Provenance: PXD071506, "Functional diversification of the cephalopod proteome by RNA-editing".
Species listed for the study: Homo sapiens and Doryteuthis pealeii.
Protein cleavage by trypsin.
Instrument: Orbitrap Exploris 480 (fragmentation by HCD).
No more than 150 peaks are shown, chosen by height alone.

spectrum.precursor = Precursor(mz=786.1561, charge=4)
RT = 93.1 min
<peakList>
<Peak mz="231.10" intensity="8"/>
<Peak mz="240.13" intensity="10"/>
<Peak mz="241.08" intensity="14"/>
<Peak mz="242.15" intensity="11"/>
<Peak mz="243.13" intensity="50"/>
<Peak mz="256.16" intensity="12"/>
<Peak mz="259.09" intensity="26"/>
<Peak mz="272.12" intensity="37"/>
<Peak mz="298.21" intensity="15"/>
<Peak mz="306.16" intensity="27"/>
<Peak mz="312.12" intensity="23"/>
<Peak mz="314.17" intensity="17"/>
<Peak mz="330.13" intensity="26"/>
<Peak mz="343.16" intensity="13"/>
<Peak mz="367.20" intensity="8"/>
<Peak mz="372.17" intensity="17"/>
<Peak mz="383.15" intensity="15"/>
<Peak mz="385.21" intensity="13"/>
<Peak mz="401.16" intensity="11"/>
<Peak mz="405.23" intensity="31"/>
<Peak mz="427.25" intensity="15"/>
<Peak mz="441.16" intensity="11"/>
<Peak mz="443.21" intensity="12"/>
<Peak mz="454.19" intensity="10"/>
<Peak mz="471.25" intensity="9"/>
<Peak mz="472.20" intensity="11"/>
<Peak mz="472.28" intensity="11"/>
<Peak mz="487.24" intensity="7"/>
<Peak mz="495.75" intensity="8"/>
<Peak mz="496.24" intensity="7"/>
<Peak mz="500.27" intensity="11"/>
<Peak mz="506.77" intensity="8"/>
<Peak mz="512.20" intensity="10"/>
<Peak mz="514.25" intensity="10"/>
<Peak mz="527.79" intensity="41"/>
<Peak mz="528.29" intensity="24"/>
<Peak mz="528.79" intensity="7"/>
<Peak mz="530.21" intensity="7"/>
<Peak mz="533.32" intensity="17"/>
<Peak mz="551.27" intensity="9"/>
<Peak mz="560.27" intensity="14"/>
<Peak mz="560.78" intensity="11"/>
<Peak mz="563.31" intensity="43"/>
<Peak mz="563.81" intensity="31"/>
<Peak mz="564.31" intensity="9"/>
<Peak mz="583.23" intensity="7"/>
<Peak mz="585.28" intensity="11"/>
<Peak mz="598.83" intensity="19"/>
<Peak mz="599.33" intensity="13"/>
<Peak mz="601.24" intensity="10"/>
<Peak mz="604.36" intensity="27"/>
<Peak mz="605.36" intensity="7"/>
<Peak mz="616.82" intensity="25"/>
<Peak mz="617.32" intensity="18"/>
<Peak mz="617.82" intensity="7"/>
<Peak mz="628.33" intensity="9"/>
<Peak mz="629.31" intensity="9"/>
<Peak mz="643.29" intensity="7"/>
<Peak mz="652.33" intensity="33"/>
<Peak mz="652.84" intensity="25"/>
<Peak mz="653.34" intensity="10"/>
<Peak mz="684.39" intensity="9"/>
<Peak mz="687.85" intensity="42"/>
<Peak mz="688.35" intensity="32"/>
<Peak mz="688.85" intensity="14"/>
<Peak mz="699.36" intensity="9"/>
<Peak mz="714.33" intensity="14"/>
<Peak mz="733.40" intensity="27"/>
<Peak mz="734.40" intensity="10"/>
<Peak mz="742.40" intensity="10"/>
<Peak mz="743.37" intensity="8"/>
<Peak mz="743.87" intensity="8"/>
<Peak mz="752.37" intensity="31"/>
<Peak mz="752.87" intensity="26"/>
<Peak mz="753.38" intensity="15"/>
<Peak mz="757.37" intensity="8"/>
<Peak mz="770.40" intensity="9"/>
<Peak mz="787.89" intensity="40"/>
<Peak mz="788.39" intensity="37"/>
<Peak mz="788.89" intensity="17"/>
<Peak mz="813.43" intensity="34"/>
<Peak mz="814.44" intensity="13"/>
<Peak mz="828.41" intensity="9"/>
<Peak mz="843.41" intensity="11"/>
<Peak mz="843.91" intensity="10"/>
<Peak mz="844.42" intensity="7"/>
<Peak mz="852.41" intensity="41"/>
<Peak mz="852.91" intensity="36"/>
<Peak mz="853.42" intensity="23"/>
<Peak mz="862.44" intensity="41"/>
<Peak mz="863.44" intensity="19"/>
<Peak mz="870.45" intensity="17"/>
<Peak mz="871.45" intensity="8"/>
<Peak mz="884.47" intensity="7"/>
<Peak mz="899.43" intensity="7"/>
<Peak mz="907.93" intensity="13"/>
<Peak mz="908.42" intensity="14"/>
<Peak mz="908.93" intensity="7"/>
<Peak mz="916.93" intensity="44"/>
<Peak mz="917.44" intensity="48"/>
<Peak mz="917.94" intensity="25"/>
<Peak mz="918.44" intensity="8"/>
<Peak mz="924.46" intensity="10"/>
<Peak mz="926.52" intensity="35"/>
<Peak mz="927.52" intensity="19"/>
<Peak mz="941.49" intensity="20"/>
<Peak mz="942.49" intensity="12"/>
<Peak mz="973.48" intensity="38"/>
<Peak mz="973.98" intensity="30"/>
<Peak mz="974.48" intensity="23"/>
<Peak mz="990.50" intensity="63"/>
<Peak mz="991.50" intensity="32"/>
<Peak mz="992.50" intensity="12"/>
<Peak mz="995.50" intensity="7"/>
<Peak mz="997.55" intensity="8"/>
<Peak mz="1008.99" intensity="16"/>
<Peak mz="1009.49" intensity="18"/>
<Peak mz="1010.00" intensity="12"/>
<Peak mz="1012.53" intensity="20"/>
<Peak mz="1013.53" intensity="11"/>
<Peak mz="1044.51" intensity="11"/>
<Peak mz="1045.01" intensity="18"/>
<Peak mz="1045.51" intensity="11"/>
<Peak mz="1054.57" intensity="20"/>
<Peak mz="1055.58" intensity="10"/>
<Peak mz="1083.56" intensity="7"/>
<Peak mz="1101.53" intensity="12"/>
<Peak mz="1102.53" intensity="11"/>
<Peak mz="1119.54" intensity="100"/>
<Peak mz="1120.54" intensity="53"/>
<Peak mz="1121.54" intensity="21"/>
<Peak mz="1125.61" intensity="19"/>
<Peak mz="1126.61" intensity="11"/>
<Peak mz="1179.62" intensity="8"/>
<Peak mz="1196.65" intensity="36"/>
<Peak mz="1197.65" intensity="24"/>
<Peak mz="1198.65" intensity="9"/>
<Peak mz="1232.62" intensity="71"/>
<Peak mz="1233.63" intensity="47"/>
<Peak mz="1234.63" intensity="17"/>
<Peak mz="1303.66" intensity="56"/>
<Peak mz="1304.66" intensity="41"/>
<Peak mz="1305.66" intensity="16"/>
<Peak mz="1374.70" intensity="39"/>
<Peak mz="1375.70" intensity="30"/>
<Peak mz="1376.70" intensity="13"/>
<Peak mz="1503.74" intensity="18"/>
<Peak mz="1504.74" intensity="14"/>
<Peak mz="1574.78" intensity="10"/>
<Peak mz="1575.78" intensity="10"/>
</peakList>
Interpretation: LALEKEELQAALEEAEAALEQEEAKVMR
Confidence: 99%
Close rivals: -
Formula: C134H225N35O49S
Precursor mass error: +1.3 ppm
Matched intensity: 87%
Cleavages seen: 23 of 27
From protein: Myosin heavy chain isoform C (MYH, G4V4Y8)
Peak labels: 231.10 = internal-EE-CO; 241.08 = internal-EE-H2O; 242.15 = internal-LQ; 243.13 = internal-LE; 256.16 = internal-AAL; 259.09 = internal-EE; 272.12 = internal-AEA; 298.21 = b3; 306.16 = y2; 312.12 = internal-EEA-H2O; 314.17 = internal-ALE; 330.13 = internal-EEA; 343.16 = internal-AEAA; 372.17 = internal-EEL; 385.21 = internal-AALE; 401.16 = internal-EAEA; 405.23 = y3; 427.25 = b4; 443.21 = internal-ALEE; 487.24 = y8-NH3++; 495.75 = y8++; 500.27 = internal-LEKE; 527.79 = b9++; 528.29 = b9++ isotope; 528.79 = b9++ 2nd isotope; 533.32 = y4; 551.27 = y9-H2O++; 560.27 = y9++; 560.78 = y9++ isotope; 563.31 = b10++; 563.81 = b10++ isotope; 564.31 = b10++ 2nd isotope; 598.83 = b11++; 599.33 = b11++ isotope; 604.36 = y5; 605.36 = y5 isotope; 616.82 = y10++; 617.32 = y10++ isotope; 617.82 = y10++ 2nd isotope; 652.33 = y11++; 652.84 = y11++ isotope; 653.34 = y11++ 2nd isotope; 684.39 = b6; 687.85 = y12++; 688.35 = y12++ isotope; 688.85 = y12++ 2nd isotope; 733.40 = y6; 734.40 = y6 isotope; 743.37 = y13-H2O++; 743.87 = y13-H2O++ isotope; 752.37 = y13++; 752.87 = y13++ isotope; 753.38 = y13++ 2nd isotope; 787.89 = y14++; 788.39 = y14++ isotope; 788.89 = y14++ 2nd isotope; 813.43 = b7; 814.44 = b7 isotope; 843.41 = y15-H2O++; 843.91 = y15-H2O++ isotope; 844.42 = y15-H2O++ 2nd isotope; 852.41 = y15++; 852.91 = y15++ isotope; 853.42 = y15++ 2nd isotope; 862.44 = y7; 863.44 = y7 isotope; 907.93 = y16-H2O++; 908.42 = y16-H2O++ isotope; 908.93 = y16-H2O++ 2nd isotope; 916.93 = y16++; 917.44 = y16++ isotope; 917.94 = y16++ 2nd isotope; 918.44 = y16++ 3rd isotope; 926.52 = b8; 927.52 = b8 isotope; 973.48 = y17++; 973.98 = y17++ isotope; 974.48 = y17++ 2nd isotope; 990.50 = y8; 991.50 = y8 isotope; 992.50 = y8 2nd isotope; 1008.99 = y18++; 1009.49 = y18++ isotope; 1010.00 = y18++ 2nd isotope; 1044.51 = y19++; 1045.01 = y19++ isotope; 1045.51 = y19++ 2nd isotope; 1054.57 = b9; 1055.58 = b9 isotope; 1101.53 = y9-H2O; 1119.54 = y9; 1120.54 = y9 isotope; 1121.54 = y9 2nd isotope; 1125.61 = b10; 1126.61 = b10 isotope; 1179.62 = b11-NH3; 1196.65 = b11; 1197.65 = b11 isotope; 1198.65 = b11 2nd isotope; 1232.62 = y10; 1233.63 = y10 isotope; 1234.63 = y10 2nd isotope; 1303.66 = y11; 1304.66 = y11 isotope; 1305.66 = y11 2nd isotope; 1374.70 = y12; 1375.70 = y12 isotope; 1376.70 = y12 2nd isotope; 1503.74 = y13; 1504.74 = y13 isotope; 1574.78 = y14; 1575.78 = y14 isotope